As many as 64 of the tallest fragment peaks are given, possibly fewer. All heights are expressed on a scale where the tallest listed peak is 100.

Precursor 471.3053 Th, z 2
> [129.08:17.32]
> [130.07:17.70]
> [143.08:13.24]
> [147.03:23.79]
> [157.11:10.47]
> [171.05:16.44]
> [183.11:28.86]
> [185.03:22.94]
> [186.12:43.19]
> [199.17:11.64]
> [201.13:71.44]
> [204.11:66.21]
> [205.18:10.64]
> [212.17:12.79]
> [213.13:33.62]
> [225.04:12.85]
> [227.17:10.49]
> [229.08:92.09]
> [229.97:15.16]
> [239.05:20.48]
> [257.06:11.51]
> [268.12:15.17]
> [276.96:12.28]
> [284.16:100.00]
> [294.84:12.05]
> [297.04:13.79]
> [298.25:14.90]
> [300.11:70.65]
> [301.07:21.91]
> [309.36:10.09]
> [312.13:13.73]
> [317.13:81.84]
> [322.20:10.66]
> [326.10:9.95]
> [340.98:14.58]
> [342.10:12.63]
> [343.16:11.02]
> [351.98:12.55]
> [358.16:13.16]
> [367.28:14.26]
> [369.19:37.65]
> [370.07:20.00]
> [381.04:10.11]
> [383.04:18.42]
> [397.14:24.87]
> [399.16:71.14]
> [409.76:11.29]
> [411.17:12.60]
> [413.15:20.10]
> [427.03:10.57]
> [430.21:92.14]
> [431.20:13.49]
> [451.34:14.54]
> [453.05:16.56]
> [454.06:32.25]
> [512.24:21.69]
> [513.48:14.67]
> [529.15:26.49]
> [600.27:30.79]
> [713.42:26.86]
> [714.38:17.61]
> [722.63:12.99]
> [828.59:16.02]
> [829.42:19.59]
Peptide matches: {"(+42.01)-IEKVILGK": "80%", "IEK(+42.01)VILGK": "20%"}
The fragments leave the site open.
Taxon: Rattus norvegicus
Peak assignments under the best match: y_1 147.03, y_2 204.11, y_3 317.13, y_4 430.21, y_5 529.15, b_3 413.15, b_4 512.24, y_2-H2O 186.12, y_3-NH3 300.11, a_2 257.06, y_4 isotope 431.20

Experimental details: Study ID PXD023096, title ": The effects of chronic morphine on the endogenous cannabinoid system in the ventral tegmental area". The analysed material came from Rattus norvegicus. Recorded for this sample: strain: Sprague Dawley; material: ventral tegmental area tissue; extract: RIPA lysate, SDS-PAGE in-gel trypsin digest. Instrument = Orbitrap Fusion Lumos. Low-resolution MS/MS; allow 0.5 m/z on fragment masses.